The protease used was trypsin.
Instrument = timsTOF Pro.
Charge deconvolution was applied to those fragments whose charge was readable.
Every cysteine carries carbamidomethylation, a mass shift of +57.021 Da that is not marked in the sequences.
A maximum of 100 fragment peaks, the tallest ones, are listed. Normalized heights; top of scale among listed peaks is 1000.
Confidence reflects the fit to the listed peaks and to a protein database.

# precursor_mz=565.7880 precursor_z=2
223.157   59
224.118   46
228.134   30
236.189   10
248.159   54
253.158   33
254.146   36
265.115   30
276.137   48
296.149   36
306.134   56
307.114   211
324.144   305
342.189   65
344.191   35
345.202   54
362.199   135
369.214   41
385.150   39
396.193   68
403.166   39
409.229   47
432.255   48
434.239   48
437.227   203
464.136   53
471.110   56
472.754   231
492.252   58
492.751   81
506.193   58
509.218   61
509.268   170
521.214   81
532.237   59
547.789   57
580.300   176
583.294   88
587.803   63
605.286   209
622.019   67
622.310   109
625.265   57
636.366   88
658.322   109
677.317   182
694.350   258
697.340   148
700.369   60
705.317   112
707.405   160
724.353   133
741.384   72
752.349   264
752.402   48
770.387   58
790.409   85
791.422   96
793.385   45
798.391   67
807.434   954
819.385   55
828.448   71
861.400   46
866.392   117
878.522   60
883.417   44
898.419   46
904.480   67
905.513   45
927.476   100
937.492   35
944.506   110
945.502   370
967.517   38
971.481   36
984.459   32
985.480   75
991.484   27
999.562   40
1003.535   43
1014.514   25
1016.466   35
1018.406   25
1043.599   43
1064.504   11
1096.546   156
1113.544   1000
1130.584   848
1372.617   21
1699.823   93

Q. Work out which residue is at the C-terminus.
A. That is lysine (K).

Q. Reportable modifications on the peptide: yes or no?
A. No.

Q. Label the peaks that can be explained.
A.
mz,ion
248.159,y2
276.137,b4^2
296.149,a2
306.134,b2-H2O
324.144,b2
344.191,y3-H2O
362.199,y3
409.229,a3
437.227,b3
472.754,y8^2
492.252,y4-NH3
509.268,y4
580.300,y5
605.286,b5-NH3
622.310,b5
677.317,y6-NH3
694.350,y6
752.349,b6-NH3
790.409,y7-NH3
807.434,y7
866.392,b7-NH3
883.417,b7
927.476,y8-NH3
944.506,y8
984.459,b8

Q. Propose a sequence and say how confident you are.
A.
#1 WHLNAFNTK	confident, 99%

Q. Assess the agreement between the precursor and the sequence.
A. The expected m/z is 565.7907, making the error -4.8 ppm.

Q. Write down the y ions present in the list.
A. y2, y3, y4, y5, y6, y7 and y8.